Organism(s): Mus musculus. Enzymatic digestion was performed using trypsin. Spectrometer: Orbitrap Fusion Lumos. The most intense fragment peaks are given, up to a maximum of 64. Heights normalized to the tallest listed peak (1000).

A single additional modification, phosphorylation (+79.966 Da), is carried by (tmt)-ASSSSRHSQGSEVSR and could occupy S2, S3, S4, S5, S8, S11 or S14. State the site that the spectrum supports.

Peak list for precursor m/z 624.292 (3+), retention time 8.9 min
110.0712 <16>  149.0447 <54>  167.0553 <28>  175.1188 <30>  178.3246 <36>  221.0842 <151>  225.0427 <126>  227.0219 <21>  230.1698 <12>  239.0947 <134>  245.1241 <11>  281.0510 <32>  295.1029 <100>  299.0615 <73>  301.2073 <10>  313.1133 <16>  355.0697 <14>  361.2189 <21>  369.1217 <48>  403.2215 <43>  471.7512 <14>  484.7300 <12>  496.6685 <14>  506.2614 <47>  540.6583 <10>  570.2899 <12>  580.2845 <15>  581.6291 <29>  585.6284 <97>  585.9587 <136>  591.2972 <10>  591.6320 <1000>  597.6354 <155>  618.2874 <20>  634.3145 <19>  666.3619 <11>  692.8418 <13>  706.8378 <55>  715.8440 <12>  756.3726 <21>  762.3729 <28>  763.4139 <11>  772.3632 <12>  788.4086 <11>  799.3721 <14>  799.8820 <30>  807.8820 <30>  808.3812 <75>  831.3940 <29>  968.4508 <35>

The site turns out to be S8: (tmt)-ASSSSRHS(ph)QGSEVSR. Supporting ion data: b6 2+ at 403.2215 and b7 2+ at 471.7512. Fit: S8, not S5. y6 at 634.3145 and y7 at 762.3729 will fit S8 but will not fit S11. Agreement with b6 2+ at 403.2215 and b7 2+ at 471.7512 is found for S8 but not for S4.

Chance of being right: 0.99
Peaks accounted for: 591.6320 is precursor-H3PO4 3+; 706.8378 is b12-H3PO4 2+; 506.2614 is b8-H3PO4 2+; 403.2215 is b6 2+; 968.4508 is y9-H3PO4; 175.1188 is y1; 799.8820 is b14-H3PO4 2+; 831.3940 is y8-H3PO4; 762.3729 is y7; 756.3726 is b13-H3PO4 2+; 361.2189 is y3; 618.2874 is precursor-H2O 3+; 634.3145 is y6; 110.0712 is H immonium; 471.7512 is b7 2+; 230.1698 is cleaved tag; 570.2899 is b9-H3PO4 2+; 484.7300 is y9-H3PO4 2+; 788.4086 is b6-NH3; 245.1241 is y2-NH3; 301.2073 is b1